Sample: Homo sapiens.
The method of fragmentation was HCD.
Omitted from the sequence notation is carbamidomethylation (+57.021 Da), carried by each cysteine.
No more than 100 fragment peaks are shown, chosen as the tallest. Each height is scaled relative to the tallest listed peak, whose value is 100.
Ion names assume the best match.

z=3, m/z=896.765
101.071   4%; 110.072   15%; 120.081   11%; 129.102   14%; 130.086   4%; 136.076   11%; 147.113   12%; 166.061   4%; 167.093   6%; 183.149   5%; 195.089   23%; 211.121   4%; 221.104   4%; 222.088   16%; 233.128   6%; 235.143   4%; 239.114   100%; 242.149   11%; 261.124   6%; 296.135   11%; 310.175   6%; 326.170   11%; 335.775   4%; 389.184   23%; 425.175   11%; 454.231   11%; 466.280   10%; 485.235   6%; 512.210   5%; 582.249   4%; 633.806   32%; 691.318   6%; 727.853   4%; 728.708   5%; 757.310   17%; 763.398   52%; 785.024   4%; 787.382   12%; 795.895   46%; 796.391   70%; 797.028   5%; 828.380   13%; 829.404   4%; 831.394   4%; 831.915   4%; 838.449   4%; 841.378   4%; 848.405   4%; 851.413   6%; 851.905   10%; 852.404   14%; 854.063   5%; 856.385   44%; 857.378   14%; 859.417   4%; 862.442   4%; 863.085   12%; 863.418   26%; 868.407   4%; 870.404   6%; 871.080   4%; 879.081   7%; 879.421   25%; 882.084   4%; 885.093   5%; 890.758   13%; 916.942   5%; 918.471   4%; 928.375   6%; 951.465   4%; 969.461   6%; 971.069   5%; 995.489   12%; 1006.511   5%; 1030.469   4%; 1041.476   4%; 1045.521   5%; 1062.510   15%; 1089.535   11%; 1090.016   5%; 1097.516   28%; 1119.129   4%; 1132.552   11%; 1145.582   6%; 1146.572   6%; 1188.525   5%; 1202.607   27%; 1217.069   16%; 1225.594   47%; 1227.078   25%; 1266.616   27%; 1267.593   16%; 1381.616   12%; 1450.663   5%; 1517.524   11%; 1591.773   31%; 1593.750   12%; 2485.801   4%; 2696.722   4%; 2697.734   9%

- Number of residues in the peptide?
  24 residues long.

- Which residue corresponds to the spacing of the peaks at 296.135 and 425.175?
  Observed difference: 129.040. Matching residue: glutamate (E). Residue mass: 129.043.

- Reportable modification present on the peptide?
  Negative.

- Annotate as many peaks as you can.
  147.11: y1+ +K, 310.18: y2+ +Y, 466.28: y3+ +R, 1062.51: y8+, 1266.62: y10+ +GF, 633.81: y10++, 1381.62: y11+ +D, 691.32: y11++, 1591.77: y13+ +PL, 796.39: y13++, 916.94: y15++ +LQ, 1045.52: y18++ +TGV, 1132.55: y20++ +SS, 1225.59: y22++ +GE, 863.09: y23+++ +H, 239.11: b2+ +TH, 296.14: b3+ +G, 425.18: b4+ +E, 512.21: b5+ +S, 757.31: b8+ +STG, 856.39: b9+ +V, 969.46: b10+ +L, 485.24: b10++, 1097.52: b11+ +Q, 129.10: y1-H2O+, 130.09: y1-NH3+, 859.42: y6-NH3+, 787.38: y13-H2O++, 851.41: y14-H2O++, 851.91: y14-NH3++, 1217.07: y22-NH3++, 221.10: b2-H2O+, 951.47: b10-H2O+, 211.12: a2+, 828.38: a9+, 890.76: precursor-H2O+++, 167.09: internal HG-CO, 195.09: internal HG, 242.15: internal LQ, 326.17: internal PLD, 454.23: internal QPLD, 101.07: immonium Q, 110.07: immonium H, 120.08: immonium F, 136.08: immonium Y, 852.40: y14-NH3++ 13C, 863.42: y23+++ 13C

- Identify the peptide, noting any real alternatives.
  THGESSTGVLQPLDGFGELCHRYK - 99%